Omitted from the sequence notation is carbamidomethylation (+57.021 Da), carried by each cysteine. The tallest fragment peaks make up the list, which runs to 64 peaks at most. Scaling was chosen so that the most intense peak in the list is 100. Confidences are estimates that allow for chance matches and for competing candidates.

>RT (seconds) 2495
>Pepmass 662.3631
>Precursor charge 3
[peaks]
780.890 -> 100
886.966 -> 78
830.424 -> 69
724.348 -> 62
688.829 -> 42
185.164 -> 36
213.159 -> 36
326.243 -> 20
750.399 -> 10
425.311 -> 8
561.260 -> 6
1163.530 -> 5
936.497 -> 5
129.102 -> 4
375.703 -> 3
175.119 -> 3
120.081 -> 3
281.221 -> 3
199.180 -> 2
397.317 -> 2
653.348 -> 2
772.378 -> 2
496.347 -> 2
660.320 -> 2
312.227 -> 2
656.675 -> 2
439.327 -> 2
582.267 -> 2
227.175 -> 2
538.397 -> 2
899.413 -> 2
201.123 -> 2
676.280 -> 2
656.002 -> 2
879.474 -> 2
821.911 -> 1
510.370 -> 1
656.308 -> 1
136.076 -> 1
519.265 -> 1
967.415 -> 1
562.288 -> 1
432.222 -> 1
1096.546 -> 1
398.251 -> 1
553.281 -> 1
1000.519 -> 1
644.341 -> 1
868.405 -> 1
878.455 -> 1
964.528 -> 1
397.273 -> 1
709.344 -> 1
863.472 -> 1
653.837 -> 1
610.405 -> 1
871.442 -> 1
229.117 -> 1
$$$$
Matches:
  LVIVLAGRPVYQDEQER (99%)
Molecular formula: C88H145N25O27
Precursor error: -3.4 ppm
Bonds covered: 12 of 16
Residues whose order the peaks leave open: P9-V10, Y11-D13, Q15-E16
Identified fragments: 136.076 (immonium Y) | 175.119 (y1) | 185.164 (a2) | 213.159 (b2) | 312.227 (int. VIV) | 326.243 (b3) | 397.317 (a4) | 398.251 (int. LAGR) | 425.311 (b4) | 432.222 (y3) | 538.397 (b5) | 561.260 (y4) | 582.267 (y9^2) | 660.320 (y10^2) | 688.829 (y11^2) | 724.348 (y12^2) | 772.378 (y13-NH3^2) | 780.890 (y13^2) | 821.911 (y14-NH3^2) | 830.424 (y14^2) | 878.455 (y15-NH3^2) | 886.966 (y15^2) | 936.497 (y16^2) | 967.415 (y7) | 1163.530 (y9)

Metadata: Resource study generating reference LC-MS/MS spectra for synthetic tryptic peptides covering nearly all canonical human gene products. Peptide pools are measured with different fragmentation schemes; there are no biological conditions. The sample: run type: standard. Peptides were fragmented with HCD. Material: synthetic peptides.